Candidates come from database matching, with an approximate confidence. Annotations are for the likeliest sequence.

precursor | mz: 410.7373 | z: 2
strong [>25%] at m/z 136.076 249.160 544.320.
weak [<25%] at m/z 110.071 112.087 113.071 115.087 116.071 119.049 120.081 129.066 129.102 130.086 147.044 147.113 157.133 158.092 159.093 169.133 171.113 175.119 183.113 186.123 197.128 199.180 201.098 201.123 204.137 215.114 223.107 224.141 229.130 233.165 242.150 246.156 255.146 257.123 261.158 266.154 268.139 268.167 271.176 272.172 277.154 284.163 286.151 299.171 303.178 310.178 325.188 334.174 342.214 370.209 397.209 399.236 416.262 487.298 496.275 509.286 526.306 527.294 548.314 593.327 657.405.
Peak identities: {"imm(R-NH3)": 112.09, "internal-GA": 129.07, "imm(Y)": 136.08, "y1-NH3": 158.09, "internal-IG": 171.11, "y1": 175.12, "y2-NH3": 229.13, "internal-IGA": 242.15, "y2": 246.16, "a2": 249.16, "b2": 277.15, "y3-NH3": 286.15, "internal-GALG": 299.17, "y3": 303.18, "b3": 334.17, "y4-NH3": 399.24, "y4": 416.26, "y5": 487.30, "y6-NH3": 527.29, "y6": 544.32, "y7": 657.41}
Best hit: YIGALGAR
How sure: 99%
Alternatives: none close
PTMs: none | Elemental formula: C37H61N11O10 | Calculated monoisotopic mass: 819.4603 Da | Cleavages seen: 7 of 7 | Measured neutral mass: 819.460 Da

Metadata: Sample conditions: run type: standard. Fragmentation = HCD. Sample: chemically synthesised peptides.